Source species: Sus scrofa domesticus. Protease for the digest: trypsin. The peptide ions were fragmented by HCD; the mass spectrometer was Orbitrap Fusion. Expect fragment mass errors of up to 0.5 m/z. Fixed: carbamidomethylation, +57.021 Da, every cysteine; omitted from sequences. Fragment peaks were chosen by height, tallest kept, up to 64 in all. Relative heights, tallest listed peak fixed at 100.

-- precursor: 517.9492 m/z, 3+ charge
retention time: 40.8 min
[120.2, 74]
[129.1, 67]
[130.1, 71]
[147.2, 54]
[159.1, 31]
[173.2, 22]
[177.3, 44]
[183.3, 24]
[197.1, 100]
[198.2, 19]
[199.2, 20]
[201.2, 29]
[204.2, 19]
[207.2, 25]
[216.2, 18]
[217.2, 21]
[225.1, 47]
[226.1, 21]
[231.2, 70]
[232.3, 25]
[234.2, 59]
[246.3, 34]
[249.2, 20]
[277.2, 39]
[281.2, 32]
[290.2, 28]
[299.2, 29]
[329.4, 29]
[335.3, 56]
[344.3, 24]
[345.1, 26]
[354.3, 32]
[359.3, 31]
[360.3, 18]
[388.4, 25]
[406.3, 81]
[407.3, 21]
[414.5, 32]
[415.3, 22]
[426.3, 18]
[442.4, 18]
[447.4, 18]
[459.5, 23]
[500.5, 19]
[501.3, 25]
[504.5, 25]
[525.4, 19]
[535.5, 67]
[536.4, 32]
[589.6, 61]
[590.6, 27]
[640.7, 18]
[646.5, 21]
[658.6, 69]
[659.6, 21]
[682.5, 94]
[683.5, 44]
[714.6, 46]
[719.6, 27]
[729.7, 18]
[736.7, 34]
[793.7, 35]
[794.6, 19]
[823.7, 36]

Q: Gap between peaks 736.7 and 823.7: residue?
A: The observed gap, 87.0, agrees with the residue mass of serine (S), 87.0.

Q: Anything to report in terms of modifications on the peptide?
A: No reportable modification.

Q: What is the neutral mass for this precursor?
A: The neutral mass is 1550.826 Da, from (m/z − 1.00728) × 3.

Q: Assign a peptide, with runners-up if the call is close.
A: KAEITDASFTEIVK
Match confidence: very high, 99%
Alternatives: -

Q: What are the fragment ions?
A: 120.2 immonium F, 147.2 y1, 183.3 b2-NH3, 246.3 y2, 329.4 b3, 359.3 y3, 442.4 b4, 525.4 b5-H2O, 589.6 y5, 590.6 y5+i, 658.6 b6, 659.6 b6+i, 719.6 y6-NH3, 729.7 b7, 736.7 y6, 823.7 y7

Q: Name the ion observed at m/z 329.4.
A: The annotation at m/z 329.4 is b3, which stands for the first 3 residues (KAE), charge 1+.

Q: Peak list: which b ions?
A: b3, b4, b6 and b7.